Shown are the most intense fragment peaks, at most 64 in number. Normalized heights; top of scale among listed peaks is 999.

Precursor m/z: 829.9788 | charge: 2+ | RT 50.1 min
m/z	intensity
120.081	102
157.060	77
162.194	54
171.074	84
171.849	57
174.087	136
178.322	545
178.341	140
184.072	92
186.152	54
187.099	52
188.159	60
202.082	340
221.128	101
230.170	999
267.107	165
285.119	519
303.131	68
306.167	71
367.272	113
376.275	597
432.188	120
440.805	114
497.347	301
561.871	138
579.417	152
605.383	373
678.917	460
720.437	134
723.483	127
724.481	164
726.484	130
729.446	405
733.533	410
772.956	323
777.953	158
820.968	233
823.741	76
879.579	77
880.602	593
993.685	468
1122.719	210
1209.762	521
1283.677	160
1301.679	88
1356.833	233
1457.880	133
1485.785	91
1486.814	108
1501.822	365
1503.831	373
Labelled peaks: 376.275: y1; 733.533: y2; 880.602: y3; 993.685: y4; 1122.719: y5; 561.871: y5^2+; 1209.762: y6; 605.383: y6^2+; 1356.833: y7; 678.917: y7^2+; 1457.880: y8; 729.446: y8^2+; 772.956: y9^2+; 202.082: b2; 303.131: b3; 1283.677: b9; 720.437: y8-H2O^2+; 184.072: b2-H2O; 285.119: b3-H2O; 432.188: b4-H2O; 174.087: a2; 820.968: precursor-H2O^2+; 120.081: immonium F; 230.170: tag ion
Candidate: NSTFSEIFK(tmt)K(tmt) [0.99]
Chemical formula: C71[13C]8H125N15[15N]2O21
Calculated mass: 1657.9445 Da
Mass error: -0.9 ppm
Bond coverage: 9 of 9
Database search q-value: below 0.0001
From protein: Transketolase (TKT, P29401)
Position in protein: 344-353
Protein's organism: Homo sapiens
Measured neutral mass: 1657.943 Da

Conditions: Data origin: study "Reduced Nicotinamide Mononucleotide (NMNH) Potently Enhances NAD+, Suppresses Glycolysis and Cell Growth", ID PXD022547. Species: Homo sapiens. The enzyme used for digestion was trypsin. Spectra from Orbitrap Fusion Lumos, fragmentation method HCD.